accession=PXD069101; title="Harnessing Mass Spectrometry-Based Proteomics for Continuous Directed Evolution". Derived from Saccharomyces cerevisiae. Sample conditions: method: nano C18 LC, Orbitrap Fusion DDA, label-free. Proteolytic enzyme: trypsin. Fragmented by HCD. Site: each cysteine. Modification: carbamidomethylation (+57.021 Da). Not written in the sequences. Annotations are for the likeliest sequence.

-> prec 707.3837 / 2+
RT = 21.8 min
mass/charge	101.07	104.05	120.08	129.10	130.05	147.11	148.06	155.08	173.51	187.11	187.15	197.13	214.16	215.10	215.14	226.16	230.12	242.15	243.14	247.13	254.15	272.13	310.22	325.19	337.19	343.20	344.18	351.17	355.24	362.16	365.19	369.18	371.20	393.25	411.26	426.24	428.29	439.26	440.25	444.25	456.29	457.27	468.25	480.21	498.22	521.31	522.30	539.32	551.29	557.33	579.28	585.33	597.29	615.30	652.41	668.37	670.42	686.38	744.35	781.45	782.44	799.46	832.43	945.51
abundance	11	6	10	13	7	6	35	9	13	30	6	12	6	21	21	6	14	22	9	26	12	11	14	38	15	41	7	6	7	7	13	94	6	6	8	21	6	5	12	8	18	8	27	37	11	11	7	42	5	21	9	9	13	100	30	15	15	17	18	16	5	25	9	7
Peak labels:
148.06 → y1
247.13 → y2
362.16 → y3
615.30 → y6
744.35 → y7
215.14 → b2
343.20 → b3
456.29 → b4
557.33 → b5
670.42 → b6
799.46 → b7
130.05 → y1-H2O
597.29 → y6-H2O
197.13 → b2-H2O
325.19 → b3-H2O
439.26 → b4-NH3
539.32 → b5-H2O
652.41 → b6-H2O
781.45 → b7-H2O
782.44 → b7-NH3
187.15 → a2
428.29 → a4
155.08 → internal PG
187.11 → internal VD-CO
214.16 → internal QI-CO
215.10 → internal VD
230.12 → internal TQ
242.15 → internal QI
243.14 → internal IE
254.15 → internal PGV
272.13 → internal GVD
344.18 → internal TIE
369.18 → internal PGVD
371.20 → internal GVDV
444.25 → internal TQIT
457.27 → internal ITIE
468.25 → internal PGVDV
101.07 → imm. Q
Candidates, best first:
  ITQITIEPGVDVE (almost certain, 99%)
Elemental formula: C62H104N14O23; Precursor mass error: +9.2 ppm; Matched intensity: 73%; Bonds covered: 9 of 12; Source protein: Small ribosomal subunit protein uS10 (RPS20, P38701); Protein positions: 103-115; Taxon: Saccharomyces cerevisiae; Observed mass: 1412.753 Da; Cleavage: one end was not made by the enzyme; Residues whose order the peaks leave open: I1-T2, P8-V10